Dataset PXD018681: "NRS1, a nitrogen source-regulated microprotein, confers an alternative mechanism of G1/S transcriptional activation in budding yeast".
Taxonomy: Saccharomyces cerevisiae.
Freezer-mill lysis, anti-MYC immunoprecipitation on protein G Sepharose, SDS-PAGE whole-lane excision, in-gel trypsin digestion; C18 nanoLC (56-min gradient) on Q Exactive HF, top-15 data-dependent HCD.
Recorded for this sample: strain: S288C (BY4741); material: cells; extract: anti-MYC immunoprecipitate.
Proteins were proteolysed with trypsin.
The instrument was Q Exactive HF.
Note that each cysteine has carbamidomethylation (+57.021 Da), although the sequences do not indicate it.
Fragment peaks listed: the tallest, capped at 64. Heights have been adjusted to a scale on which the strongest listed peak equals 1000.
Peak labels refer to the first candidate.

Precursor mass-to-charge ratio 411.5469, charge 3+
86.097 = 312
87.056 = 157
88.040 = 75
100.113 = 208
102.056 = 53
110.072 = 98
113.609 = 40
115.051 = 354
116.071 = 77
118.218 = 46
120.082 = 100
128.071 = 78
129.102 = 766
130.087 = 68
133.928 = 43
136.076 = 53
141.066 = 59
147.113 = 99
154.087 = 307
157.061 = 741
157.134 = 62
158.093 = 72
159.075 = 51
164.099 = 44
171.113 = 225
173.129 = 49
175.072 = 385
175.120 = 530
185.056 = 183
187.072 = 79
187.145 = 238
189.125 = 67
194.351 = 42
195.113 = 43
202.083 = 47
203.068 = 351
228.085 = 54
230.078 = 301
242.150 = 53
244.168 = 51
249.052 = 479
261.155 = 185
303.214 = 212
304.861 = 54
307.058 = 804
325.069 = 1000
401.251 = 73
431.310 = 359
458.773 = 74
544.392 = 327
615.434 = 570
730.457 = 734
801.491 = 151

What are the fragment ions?
86.10 -> immonium L/I | 87.06 -> immonium N | 88.04 -> immonium D | 158.09 -> y1-NH3 | 175.07 -> a2 | 175.12 -> y1 | 185.06 -> b2-H2O | 203.07 -> b2 | 303.21 -> y2 | 401.25 -> y7^2+ | 431.31 -> y3 | 544.39 -> y4 | 615.43 -> y5 | 730.46 -> y6 | 801.49 -> y7

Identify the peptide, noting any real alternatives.
1. SDDNADALKKR (high, 99%)

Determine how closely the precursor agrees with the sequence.
The theoretical m/z is 411.5458, which gives an error of +2.6 ppm.

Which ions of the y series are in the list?
y1, y2, y3, y4, y5, y6 and y7.

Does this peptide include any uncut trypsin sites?
Yes, 2: after K9 and K10.

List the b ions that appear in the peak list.
b2.